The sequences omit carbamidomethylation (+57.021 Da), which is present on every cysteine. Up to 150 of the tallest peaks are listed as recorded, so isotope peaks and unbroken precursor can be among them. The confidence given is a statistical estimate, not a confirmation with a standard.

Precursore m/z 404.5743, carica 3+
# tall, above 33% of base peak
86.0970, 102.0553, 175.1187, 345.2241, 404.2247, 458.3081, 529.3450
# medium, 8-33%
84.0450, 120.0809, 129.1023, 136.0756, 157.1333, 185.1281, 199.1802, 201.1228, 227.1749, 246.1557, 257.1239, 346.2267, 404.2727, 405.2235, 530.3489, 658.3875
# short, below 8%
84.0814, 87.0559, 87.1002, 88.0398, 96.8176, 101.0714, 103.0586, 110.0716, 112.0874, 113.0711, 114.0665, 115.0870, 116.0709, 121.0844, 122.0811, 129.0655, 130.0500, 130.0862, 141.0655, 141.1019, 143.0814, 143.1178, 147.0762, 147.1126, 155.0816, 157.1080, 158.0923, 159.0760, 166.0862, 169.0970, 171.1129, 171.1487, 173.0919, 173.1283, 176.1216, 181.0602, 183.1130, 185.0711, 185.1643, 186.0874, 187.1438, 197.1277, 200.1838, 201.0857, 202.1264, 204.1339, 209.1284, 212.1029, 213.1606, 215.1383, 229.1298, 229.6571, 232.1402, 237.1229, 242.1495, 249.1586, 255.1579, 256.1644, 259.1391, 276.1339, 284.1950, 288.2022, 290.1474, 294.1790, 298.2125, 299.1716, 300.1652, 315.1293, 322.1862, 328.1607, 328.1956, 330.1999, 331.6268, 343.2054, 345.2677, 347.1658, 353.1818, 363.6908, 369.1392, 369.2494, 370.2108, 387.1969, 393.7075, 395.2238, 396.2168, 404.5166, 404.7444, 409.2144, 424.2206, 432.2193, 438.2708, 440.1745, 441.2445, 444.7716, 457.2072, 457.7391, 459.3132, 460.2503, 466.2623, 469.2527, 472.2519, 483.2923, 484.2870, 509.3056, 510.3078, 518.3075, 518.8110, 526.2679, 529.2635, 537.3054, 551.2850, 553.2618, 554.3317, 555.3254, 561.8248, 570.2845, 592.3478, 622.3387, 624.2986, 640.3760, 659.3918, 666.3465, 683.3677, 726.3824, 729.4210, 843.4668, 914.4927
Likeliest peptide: IIAANAEAIVAR (secure)
Mods: none | Monoisotopic mass: 1210.7034 Da | Intensity explained: 60% | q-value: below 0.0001 | Order not shown by the fragments: none
Peak annotations:
84.0450	Imm-E-H2O
86.0970	Imm-L/I
87.0559	Imm-N
87.1002	Imm-L/I isotope
102.0553	Imm-E
103.0586	Imm-E isotope
112.0874	Imm-R-NH3
115.0870	int AA-CO
143.0814	int AA
143.1178	int VA-CO
157.1080	y_1-H2O
157.1333	int IA-CO
158.0923	y_1-NH3
171.1129	int VA
173.0919	int AE-CO
175.1187	y_1
176.1216	y_1 isotope
185.1281	int IA
185.1643	int IV-CO
186.0874	int AN
199.1802	a_2
200.1838	a_2 isotope
201.0857	int AE
213.1606	int IV
227.1749	b_2
229.1298	y_2-NH3
229.6571	y_4 2+
246.1557	y_2
256.1644	int IAA
257.1239	int AAN
284.1950	int AIV
298.2125	b_3
315.1293	int NAE
328.1607	int AANA
328.1956	y_3-NH3
345.2241	y_3
346.2267	y_3 isotope
369.2494	b_4
370.2108	int IAAN
458.3081	y_4
459.3132	y_4 isotope
466.2623	b_5-NH3
483.2923	b_5
529.3450	y_5
530.3489	y_5 isotope
537.3054	b_6-NH3
554.3317	b_6
640.3760	y_6-H2O
658.3875	y_6
659.3918	y_6 isotope
666.3465	b_7-NH3
683.3677	b_7
729.4210	y_7
843.4668	y_8

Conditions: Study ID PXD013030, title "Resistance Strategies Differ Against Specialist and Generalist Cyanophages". The enzyme used for digestion was trypsin. Mass spectrometer: Q Exactive. Fragmentation method: HCD.